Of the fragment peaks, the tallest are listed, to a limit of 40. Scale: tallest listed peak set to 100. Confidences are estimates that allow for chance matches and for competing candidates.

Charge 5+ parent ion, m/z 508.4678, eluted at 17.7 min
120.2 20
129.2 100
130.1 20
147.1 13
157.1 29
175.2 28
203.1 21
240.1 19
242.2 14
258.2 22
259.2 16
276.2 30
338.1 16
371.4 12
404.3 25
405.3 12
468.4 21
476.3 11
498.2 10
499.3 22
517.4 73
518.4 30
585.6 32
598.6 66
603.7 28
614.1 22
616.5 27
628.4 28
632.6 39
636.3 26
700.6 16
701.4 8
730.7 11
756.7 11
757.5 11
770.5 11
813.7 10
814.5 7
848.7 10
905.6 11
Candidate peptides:
  SDFKEYEKEQDKPANLVLKEK [confident, 99%]
Elemental formula: C113H180N28O38
Calculated monoisotopic mass: 2537.3013 Da
Precursor error: +0.5 ppm
Intensity explained: 51%
Protein match: Peptidyl-prolyl cis-trans isomerase-like 4 (Ppil4, Q9CXG3)
Location: 334-354
Organism: Mus musculus
Stretches of unproven order: S1-D2, K4-Y6, E7-K8, E9-D11, K12-A14
Labelled peaks: 120.2 immonium F | 129.2 y1-H2O | 147.1 y1 | 175.2 a2 | 203.1 b2 | 258.2 y2-H2O | 276.2 y2 | 404.3 y3 | 499.3 y4-H2O | 517.4 y4 | 518.4 y4 isotope | 616.5 y5 | 700.6 b11++ | 730.7 y18+++ | 756.7 y13++ | 770.5 b6 | 848.7 b14++ | 905.6 b15++

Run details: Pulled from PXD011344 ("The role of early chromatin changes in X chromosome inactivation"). The sample is from Mus musculus. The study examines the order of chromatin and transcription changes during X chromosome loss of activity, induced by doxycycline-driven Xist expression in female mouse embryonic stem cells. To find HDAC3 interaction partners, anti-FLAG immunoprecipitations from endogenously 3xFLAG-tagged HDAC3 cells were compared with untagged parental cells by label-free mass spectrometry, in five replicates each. Conditions of this sample: strain: TX1072 female embryonic stem cell line or derived clone; material: embryonic stem cell nuclear extract; extract: anti-FLAG immunoprecipitation, on-bead digest. The digest was prepared with trypsin. The spectra come from Orbitrap Fusion, and fragmentation was by HCD. Fragments were measured at unit resolution, so match them within 0.5 m/z.